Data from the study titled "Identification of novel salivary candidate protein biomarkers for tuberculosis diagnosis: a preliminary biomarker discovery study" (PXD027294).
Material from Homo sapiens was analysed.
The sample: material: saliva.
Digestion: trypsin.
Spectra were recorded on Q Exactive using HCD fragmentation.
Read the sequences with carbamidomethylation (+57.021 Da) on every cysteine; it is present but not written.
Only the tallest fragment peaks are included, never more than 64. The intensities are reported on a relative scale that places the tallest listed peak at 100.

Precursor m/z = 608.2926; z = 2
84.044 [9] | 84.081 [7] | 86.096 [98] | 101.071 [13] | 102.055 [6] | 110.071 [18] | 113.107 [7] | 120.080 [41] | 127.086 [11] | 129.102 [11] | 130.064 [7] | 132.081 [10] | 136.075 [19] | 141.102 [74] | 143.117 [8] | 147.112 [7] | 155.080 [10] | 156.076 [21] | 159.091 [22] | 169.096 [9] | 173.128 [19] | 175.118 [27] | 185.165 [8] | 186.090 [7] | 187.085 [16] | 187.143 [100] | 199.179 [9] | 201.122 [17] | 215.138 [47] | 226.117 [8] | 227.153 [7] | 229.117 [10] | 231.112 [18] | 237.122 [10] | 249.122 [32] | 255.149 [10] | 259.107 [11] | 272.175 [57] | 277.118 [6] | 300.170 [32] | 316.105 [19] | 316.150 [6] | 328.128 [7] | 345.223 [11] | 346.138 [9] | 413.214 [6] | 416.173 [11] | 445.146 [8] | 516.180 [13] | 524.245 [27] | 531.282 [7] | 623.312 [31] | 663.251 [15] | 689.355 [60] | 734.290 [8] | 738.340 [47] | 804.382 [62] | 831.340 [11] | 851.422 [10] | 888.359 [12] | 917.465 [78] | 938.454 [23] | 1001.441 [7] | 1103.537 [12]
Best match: TLLGPAFAECH - 99%
Mods: only the fixed ones
Error: -3.9 ppm
Intensity explained: 33%
Specificity: one end was not made by the enzyme
Residues the ladder does not order: T1-L2
Matched peaks:
- 84.04: immonium E-H2O
- 86.10: immonium L/I
- 102.06: immonium E
- 110.07: immonium H
- 120.08: immonium F
- 156.08: y1
- 187.14: a2
- 215.14: b2
- 226.12: int. GPA
- 316.11: y2
- 416.17: y7^2+
- 445.15: y3
- 516.18: y4
- 663.25: y5
- 734.29: y6
- 831.34: y7
- 888.36: y8
- 1001.44: y9